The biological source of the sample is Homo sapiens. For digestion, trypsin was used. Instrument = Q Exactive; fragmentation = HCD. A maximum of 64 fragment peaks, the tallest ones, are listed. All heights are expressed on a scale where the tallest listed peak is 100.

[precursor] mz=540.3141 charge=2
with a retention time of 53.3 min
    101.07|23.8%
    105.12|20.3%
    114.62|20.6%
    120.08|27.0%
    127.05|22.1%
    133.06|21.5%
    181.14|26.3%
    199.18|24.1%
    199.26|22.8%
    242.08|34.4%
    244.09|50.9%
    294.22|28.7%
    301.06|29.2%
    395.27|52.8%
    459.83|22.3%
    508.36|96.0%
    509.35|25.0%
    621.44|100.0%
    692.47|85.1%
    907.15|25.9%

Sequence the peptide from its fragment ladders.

Precursor neutral mass is 1078.614 Da (m/z 540.3141, charge state 2+).

From the C-terminus, the y series, with water plus one proton (19.018) as its origin:
y1 181.14: +162.12 = R(+6.02)
y2 294.22: +113.08 = L/I
y3 395.27: +101.05 = T
y4 508.36: +113.09 = L/I
y5 621.44: +113.08 = L/I
y6 692.47: +71.03 = A
MH+ exceeds the last y ion by 387.15, corresponding to a gap of unknown composition

Result: {387.15}ALLTLR(+6), incomplete where a mass is shown. Each L may be isoleucine.

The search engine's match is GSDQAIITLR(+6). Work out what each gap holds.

- GSDQ: calculated 387.139, observed 387.15
The peptide's calculated mass is 1078.608 Da.

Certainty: 99%
Ion assignments: {"y1": 181.14, "y2": 294.22, "y3": 395.27, "y4": 508.36, "y5": 621.44, "y6": 692.47, "b2-H2O": 127.05, "b3-H2O": 242.08, "internal DQ": 244.09, "immonium Q": 101.07}